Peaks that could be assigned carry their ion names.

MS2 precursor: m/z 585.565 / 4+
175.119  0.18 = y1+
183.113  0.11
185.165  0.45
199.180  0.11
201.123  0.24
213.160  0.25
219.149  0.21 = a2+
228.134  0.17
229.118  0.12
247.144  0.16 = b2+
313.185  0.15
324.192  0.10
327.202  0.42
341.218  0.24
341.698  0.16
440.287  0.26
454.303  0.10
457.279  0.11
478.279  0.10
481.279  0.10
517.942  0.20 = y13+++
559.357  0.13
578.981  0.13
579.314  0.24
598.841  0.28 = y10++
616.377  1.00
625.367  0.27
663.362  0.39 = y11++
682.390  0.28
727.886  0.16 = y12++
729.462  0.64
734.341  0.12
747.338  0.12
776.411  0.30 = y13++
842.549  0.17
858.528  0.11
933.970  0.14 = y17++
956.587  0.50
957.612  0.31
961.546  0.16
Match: FVLIGSGNPEEGELRPQLLDR, probability 90%
Calculated monoisotopic mass: 2338.2281 Da | Intensity explained: 21% | Order not fixed by the main ion series: F1-V2, G5-N8, G12-D20
Looks chimeric with: VINLLGGTIIR, 2+, precursor 584.87. Ions: 213.16 b2+ | 327.20 b3+ | 440.29 b4+ | 559.36 y5+ | 616.38 y6+ | 729.46 y7+ | 842.55 y8+ | 956.59 y9+

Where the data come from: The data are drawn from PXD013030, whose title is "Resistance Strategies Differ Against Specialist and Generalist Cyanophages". Recorded for this sample: organism: Synechococcus; treatment: cyanophage infection. Protease used: trypsin. The mass spectrometer used was Q Exactive, with HCD as the fragmentation method.